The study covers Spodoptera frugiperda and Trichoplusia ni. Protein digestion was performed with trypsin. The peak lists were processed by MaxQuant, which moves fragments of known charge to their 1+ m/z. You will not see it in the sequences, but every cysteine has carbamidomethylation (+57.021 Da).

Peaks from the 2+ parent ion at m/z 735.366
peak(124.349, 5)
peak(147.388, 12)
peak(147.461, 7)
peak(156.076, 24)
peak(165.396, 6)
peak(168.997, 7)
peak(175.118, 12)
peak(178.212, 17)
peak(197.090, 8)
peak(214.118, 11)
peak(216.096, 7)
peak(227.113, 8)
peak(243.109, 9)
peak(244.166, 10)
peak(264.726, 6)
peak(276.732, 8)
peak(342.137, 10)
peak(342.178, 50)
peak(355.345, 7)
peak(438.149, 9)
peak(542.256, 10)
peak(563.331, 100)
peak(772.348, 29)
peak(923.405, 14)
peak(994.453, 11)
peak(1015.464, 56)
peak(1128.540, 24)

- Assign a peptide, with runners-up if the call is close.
  VNQIGSVTESIDAH
Probability correct: 99%

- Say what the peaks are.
  156.076: y_1
227.113: y_2
342.137: y_3
542.256: y_5
772.348: y_7
1015.464: y_10
1128.540: y_11
214.118: b_2
342.178: b_3
197.090: b_2-17
243.109: int NQ